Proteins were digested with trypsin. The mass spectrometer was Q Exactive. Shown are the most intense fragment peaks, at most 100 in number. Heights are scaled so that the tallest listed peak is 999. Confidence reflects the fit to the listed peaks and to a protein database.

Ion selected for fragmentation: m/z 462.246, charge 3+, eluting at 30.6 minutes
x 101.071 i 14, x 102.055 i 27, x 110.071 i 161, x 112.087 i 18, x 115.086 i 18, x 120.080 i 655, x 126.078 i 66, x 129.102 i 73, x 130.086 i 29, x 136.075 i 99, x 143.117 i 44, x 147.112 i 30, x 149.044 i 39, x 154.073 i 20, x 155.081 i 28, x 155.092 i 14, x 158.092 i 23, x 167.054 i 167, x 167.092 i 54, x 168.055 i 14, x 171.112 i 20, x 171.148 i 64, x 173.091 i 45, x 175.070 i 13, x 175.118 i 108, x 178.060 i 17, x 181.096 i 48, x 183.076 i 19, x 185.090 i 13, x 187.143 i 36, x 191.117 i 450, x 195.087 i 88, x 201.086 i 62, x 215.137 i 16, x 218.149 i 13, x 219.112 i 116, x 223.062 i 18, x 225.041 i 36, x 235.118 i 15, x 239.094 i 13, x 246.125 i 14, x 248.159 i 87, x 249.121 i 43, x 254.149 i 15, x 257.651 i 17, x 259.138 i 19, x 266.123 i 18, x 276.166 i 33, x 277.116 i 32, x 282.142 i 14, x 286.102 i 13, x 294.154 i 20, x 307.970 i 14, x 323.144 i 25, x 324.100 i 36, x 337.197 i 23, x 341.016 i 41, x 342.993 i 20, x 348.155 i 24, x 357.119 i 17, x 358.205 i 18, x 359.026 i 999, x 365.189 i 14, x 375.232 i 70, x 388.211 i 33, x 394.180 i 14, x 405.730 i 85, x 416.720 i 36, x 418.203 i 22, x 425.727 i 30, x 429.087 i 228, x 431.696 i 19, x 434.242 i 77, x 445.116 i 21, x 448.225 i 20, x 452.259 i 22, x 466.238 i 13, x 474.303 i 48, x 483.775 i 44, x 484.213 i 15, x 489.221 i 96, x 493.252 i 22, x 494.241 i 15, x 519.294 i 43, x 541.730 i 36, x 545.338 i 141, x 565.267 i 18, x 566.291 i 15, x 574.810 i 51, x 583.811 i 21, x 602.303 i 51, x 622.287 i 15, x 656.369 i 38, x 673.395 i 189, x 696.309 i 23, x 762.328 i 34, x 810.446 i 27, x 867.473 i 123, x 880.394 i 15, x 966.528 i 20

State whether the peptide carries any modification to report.
No, there is none to report.

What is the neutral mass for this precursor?
The value is 1383.716 Da, the product of (m/z − 1.00728) and 3.

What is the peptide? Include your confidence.
AFEAVGHQAVVTR, 99%

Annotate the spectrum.
imm Q at 101.071; imm E at 102.055; imm H at 110.071; imm R-NH3 at 112.087; imm F at 120.080; int. AV-CO at 143.117; y1-NH3 at 158.092; int. GH-CO at 167.092; int. AV at 171.112; int. EA-CO at 173.091; y1 at 175.118; int. EA-H2O at 183.076; a2 at 191.117; int. GH at 195.087; int. EA at 201.086; b2 at 219.112; int. FE-CO at 249.121; y2-NH3 at 259.138; int. HQ at 266.123; y2 at 276.166; int. FE at 277.116; int. VGH at 294.154; int. GHQ at 323.144; y6²⁺ at 337.197; b3 at 348.155; y3-NH3 at 358.205; int. AVGH at 365.189; y3 at 375.232; int. GHQA at 394.180; y7²⁺ at 405.730; y8-NH3²⁺ at 425.727; y8²⁺ at 434.242; y4 at 474.303; y9²⁺ at 483.775; y10²⁺ at 519.294; y5 at 545.338; y11-H2O²⁺ at 574.810; y11²⁺ at 583.811; y6-NH3 at 656.369; y6 at 673.395; y7 at 810.446; y8 at 867.473

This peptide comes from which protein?
Imidazole glycerol phosphate synthase subunit HisH (hisH, A0A0K2G8K5), residues 18 to 30.